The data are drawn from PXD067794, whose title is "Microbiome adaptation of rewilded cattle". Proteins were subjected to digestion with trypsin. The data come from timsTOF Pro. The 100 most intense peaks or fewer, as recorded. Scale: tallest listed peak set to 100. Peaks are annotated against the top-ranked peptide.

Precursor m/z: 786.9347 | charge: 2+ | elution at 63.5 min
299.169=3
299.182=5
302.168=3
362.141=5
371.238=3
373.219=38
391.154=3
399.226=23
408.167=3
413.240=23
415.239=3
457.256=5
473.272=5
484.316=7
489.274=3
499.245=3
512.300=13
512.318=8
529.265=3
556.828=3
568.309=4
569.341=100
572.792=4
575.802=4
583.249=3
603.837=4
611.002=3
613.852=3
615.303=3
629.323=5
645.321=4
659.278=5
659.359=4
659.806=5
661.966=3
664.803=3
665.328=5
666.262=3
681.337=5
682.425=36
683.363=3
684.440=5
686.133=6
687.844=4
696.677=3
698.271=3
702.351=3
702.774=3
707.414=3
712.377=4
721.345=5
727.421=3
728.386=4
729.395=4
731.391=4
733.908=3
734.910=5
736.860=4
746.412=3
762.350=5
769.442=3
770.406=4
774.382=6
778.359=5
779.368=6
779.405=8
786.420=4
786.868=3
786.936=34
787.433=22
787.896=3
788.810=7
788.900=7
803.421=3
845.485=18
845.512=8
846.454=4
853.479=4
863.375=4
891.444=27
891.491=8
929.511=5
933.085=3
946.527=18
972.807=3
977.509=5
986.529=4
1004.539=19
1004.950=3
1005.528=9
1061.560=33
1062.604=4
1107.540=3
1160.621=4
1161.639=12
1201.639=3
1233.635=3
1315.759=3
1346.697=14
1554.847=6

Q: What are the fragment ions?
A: 373.22 -> y3 +PTR | 569.34 -> y5 +PV | 682.43 -> y6 +I | 845.49 -> y7 +Y | 946.53 -> y8 +T | 1061.56 -> y9 +D | 1160.62 -> y10 +V | 1346.70 -> y12 +DA | 413.24 -> b4 | 512.30 -> b5 +V | 728.39 -> b7 +DT | 891.44 -> b8 +Y | 1004.54 -> b9 +I | 929.51 -> y8-NH3 | 665.33 -> y12-NH3++ | 986.53 -> b9-H2O | 484.32 -> a5 | 786.94 -> precursor++ | 399.23 -> int LDAV | 473.27 -> int YIPV | 787.43 -> precursor++ isotope

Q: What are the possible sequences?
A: LLDAVDTYIPVPTR
Conf.: 0.99
Competing matches: none

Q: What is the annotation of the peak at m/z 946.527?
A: m/z 946.527, ion y8, the last 8 residues (TYIPVPTR), charge 1+.

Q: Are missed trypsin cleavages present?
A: The peptide contains none.

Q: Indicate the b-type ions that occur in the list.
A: b4, b5, b7, b8 and b9.

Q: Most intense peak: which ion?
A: That peak, m/z 569.341, is y5: the last 5 residues (PVPTR), charge 1+.